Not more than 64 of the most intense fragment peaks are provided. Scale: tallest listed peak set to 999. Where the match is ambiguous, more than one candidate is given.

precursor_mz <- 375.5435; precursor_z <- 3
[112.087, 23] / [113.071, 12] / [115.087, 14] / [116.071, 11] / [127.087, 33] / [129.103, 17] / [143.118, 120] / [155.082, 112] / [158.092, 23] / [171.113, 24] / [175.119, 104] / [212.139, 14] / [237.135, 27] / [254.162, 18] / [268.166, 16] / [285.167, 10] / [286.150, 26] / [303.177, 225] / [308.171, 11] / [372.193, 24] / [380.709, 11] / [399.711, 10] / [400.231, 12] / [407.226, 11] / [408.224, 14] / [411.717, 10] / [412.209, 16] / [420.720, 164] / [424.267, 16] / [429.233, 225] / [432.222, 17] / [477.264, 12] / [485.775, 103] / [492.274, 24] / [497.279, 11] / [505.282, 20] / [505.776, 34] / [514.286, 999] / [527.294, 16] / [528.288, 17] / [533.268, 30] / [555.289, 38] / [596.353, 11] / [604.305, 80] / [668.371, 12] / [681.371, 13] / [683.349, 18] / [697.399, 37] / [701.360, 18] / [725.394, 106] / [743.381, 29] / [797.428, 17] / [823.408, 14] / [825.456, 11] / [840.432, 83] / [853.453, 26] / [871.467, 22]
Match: PGLPRATEQR
ID confidence: 99%
Mods: none | Chemical formula: C47H81N17O15 | Monoisotopic mass: 1123.6098 Da | Explained intensity: 83% | Order not fixed by the main ion series: none
Fragment matches: {"y1": 175.119, "y2": 303.177, "y3": 432.222, "y4": 533.268, "y5": 604.305, "y6²⁺": 380.709, "y7²⁺": 429.233, "y8²⁺": 485.775, "y9²⁺": 514.286, "b2": 155.082, "b3": 268.166, "y1-NH3": 158.092, "y2-H2O": 285.167, "y2-NH3": 286.150, "y6-NH3": 743.381, "y6-NH3²⁺": 372.193, "y7-NH3": 840.432, "y7-NH3²⁺": 420.720, "y8-NH3²⁺": 477.264, "y9-H2O²⁺": 505.282, "y9-NH3²⁺": 505.776, "a2": 127.087, "internal GL-CO": 143.118, "internal GL": 171.113, "internal PR": 254.162, "internal GLPR": 424.267, "internal PRATE": 555.289, "internal PRATEQ": 683.349, "R-NH3 immonium": 112.087}

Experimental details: Experimental condition: run type: standard. For these spectra the fragmentation method was HCD. Source: synthetic peptides.